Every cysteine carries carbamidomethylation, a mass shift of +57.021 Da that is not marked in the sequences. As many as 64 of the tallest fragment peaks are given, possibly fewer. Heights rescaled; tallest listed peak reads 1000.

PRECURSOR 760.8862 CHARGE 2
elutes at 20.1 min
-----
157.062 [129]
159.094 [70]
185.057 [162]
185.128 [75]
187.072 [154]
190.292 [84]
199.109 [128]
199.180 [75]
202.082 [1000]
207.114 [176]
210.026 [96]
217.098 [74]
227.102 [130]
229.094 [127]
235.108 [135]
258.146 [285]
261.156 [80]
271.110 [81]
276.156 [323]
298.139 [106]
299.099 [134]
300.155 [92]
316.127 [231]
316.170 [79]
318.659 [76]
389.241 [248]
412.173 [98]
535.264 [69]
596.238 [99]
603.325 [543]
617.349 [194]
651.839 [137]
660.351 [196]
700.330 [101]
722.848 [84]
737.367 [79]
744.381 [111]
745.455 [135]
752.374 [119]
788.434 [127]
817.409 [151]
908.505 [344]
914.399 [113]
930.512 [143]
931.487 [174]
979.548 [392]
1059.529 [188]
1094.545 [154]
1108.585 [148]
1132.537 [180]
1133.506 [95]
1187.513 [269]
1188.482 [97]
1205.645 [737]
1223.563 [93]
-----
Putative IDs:
1. SNNPEAYKEVIEK (high)
Modifications: none; Calculated mass: 1519.7518 Da; Precursor error: +3.9 ppm; Backbone bonds with an ion: 9 of 12; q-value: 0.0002; Measured neutral mass: 1519.758 Da; Residues the ladder does not order: S1-N2, E9-V10, E12-K13
Identified fragments:
b2	202.082
y10	1205.645
y10²⁺	603.325
y8	979.548
y7	908.505
y2	276.156
y2-H2O	258.146
y3	389.241
b3	316.127
y11²⁺	660.351
y5	617.349
b10	1132.537
int(AY-CO)	207.114
b2-NH3	185.057
y9	1108.585
y11-NH3²⁺	651.839
y6	745.455
int(AY)	235.108
b3-NH3	299.099
int(PE)	227.102
int(PE-CO)	199.109
int(NN)	229.094
precursor-NH3²⁺	752.374
int(PEA)	298.139
b6-NH3	596.238

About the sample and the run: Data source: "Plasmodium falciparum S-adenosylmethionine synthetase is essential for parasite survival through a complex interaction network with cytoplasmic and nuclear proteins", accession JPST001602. Conditions of this sample: organism: Plasmodium falciparum; strain: NF54; extract: streptavidin pull-down of biotinylated proteins; method: nanoLC-MS/MS Orbitrap Exploris 480 DDA positive mode. Protease for the digest: trypsin. For these spectra the fragmentation method was HCD.